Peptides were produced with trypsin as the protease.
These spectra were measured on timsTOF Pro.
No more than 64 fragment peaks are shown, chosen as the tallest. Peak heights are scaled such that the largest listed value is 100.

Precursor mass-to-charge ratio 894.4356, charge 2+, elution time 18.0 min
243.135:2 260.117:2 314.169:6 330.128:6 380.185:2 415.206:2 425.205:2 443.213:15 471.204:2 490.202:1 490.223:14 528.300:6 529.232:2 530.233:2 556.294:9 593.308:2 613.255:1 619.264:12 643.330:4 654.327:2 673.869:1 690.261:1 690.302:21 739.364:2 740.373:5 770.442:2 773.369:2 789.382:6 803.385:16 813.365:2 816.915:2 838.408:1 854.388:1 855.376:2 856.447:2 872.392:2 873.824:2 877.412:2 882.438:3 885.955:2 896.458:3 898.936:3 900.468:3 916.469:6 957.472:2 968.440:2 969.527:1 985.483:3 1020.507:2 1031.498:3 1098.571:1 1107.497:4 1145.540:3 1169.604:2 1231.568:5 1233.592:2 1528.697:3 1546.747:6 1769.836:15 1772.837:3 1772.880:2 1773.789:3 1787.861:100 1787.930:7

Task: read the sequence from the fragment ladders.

Precursor m/z 894.4356, charge 2+, neutral mass 1786.857 Da.

Starting from water plus a proton (19.018), the y series reads from the C-terminus:
y 490.223: +471.205 = a gap of unknown composition
y 619.264: +129.041 = E
y 690.302: +71.038 = A
y 803.385: +113.083 = L/I
y 916.469: +113.084 = L/I
y 1031.498: +115.029 = D
y 1145.540: +114.042 = N
The whole peptide (MH+) lies 642.32 above the last y ion, matching a gap of unknown composition

Take a proton (1.007) as the start and read the b series from the N-terminus:
b2 243.135: +242.128 = a gap, perhaps E + L/I, or K + N
b3 314.169: +71.034 = A
b4 443.213: +129.044 = E
b5 556.294: +113.081 = L/I
b6 643.330: +87.036 = S
b8 872.392: +229.062 = a gap, perhaps D + N
b9 985.483: +113.091 = L/I
b10 1098.571: +113.088 = L/I
b11 1169.604: +71.033 = A

These steps get as far as {242.128}AELSNDLLAE{471.205}, leaving the gaps open. L is written for L/I.

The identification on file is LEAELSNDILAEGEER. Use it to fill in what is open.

242.128 = LE (calculated 242.127)
471.205 = GEER (calculated 471.208)
Peptide mass: 1786.858 Da (calculated).

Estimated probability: 99%
Fragment assignments: precursor 1787.861; y6 690.302; y7 803.385; b4 443.213; y4 490.223; y5 619.264; b5 556.294; a5 528.300; internal EAE 330.128; y8 916.469; b3 314.169; b6 643.330; y9 1031.498; y10 1145.540; y14-17 1528.697; b9 985.483; y14^2 773.369; b8 872.392; b11 1169.604; b9-17 968.440; b2 243.135; b8-17 855.376; b4-18 425.205; b7-18 739.364; b10 1098.571; b8-18 854.388